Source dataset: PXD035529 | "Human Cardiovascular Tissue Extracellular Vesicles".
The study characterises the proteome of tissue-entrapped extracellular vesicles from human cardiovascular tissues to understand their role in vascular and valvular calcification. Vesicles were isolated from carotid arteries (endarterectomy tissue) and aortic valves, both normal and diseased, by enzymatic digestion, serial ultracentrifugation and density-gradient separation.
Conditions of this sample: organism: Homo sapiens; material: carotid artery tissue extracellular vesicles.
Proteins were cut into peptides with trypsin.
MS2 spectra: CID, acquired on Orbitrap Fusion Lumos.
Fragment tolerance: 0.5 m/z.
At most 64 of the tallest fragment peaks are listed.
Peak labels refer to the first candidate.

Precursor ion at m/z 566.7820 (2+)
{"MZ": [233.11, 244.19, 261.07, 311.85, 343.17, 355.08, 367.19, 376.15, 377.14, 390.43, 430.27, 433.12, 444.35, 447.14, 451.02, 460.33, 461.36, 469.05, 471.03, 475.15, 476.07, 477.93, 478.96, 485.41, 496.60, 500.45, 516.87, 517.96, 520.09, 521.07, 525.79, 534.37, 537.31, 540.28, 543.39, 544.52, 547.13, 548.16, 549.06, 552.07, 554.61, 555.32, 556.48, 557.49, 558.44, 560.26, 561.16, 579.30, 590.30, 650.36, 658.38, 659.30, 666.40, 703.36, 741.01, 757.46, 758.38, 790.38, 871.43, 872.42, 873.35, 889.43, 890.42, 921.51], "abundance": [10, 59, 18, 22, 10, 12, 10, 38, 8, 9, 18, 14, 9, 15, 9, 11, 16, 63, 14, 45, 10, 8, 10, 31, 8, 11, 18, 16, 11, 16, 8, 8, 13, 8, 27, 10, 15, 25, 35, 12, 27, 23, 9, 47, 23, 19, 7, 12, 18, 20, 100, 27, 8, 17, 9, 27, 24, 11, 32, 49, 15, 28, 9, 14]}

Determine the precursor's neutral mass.
1131.549 Da, which is the difference m/z − 1.00728 multiplied by 2.

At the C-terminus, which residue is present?
Lysine [K].

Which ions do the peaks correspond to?
233.11 -> a_2; 244.19 -> y_2; 261.07 -> b_2; 343.17 -> y_3; 376.15 -> b_3; 377.14 -> b_3 M+1; 430.27 -> y_4; 447.14 -> a_4; 475.15 -> b_4; 476.07 -> b_4 M+1; 485.41 -> y_9(2+); 543.39 -> y_5; 544.52 -> y_5 M+1; 557.49 -> precursor-H2O(2+); 590.30 -> b_5; 658.38 -> y_6; 659.30 -> y_6 M+1; 703.36 -> b_6; 757.46 -> y_7; 790.38 -> b_7; 871.43 -> b_8-H2O; 872.42 -> y_8; 873.35 -> y_8 M+1; 889.43 -> b_8; 890.42 -> b_8 M+1

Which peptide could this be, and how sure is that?
M(+31.99)PDVDISVPK (confidence 90%)

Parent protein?
Neuroblast differentiation-associated protein AHNAK (AHNAK, Q09666, Homo sapiens), residues 5145 to 5154.

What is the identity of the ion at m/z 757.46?
That's y_7 at m/z 757.46, in other words the last 7 residues (VDISVPK), charge 1+.